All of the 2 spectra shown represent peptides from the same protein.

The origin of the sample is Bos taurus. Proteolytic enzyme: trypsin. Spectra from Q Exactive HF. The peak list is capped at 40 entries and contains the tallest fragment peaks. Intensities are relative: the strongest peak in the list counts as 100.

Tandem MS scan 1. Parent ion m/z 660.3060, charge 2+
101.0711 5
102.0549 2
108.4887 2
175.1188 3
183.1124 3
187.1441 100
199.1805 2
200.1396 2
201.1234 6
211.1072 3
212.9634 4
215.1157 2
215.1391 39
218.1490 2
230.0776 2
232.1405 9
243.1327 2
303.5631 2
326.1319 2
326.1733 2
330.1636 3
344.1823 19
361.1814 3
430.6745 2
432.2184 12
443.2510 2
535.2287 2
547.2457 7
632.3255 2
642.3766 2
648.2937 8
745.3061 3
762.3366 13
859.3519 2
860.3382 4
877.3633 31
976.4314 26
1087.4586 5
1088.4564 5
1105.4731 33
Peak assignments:
mz,ion
175.1188,y1 +R
232.1405,y2 +G
361.1814,y3 +E
432.2184,y4 +A
547.2457,y5 +D
648.2937,y6 +T
762.3366,y7 +N
877.3633,y8 +D
976.4314,y9 +V
1105.4731,y10 +Q[+0.9840]
215.1391,b2 +TI
344.1823,b3 +Q[+0.9840]
443.2510,b4 +V
215.1157,y2-NH3
745.3061,y7-NH3
859.3519,y8-H2O
860.3382,y8-NH3
430.6745,y8-NH3++
1087.4586,y10-H2O
326.1733,b3-H2O
187.1441,a2
230.0776,DN internal
243.1327,IQ[+0.9840] internal
102.0549,imm. E
1088.4564,y10-H2O isotope
Ranked matches:
1. TIQ[+0.9840]VDNTDAEGR	confident

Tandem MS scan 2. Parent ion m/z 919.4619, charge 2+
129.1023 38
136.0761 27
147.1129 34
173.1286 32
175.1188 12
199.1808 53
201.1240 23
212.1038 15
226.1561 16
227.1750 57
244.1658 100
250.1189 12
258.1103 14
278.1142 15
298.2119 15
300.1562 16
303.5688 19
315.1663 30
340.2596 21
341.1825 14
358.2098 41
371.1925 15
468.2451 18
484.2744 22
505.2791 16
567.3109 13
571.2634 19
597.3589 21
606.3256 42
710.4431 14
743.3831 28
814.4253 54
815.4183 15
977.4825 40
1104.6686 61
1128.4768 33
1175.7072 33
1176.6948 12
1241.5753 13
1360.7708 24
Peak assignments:
mz,ion
147.1129,y1 +K
244.1658,y2 +P
358.2098,y3 +N
505.2791,y4 +F
606.3256,y5 +T
743.3831,y6 +H
814.4253,y7 +A
977.4825,y8 +Y
1128.4768,y9 +C[+47.9847]
1241.5753,y10 +L
227.1750,b2 +LI
340.2596,b3 +L
597.3589,b6 +ADA
710.4431,b7 +L
129.1023,y1-H2O
226.1561,y2-H2O
341.1825,y3-NH3
199.1808,a2
212.1038,NP internal
258.1103,ADA internal
298.2119,ILA internal
300.1562,LAD internal
371.1925,LADA internal
136.0761,imm. Y
Ranked matches:
1. LILADALC[+47.9847]YAHTFNPK	probable

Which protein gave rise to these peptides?
Cytosol aminopeptidase (LAP3, P00727).

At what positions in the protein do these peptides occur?
TIQVDNTDAEGR (357-368), LILADALCYAHTFNPK (369-384).

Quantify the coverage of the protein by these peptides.
28 of its 519 residues (5%).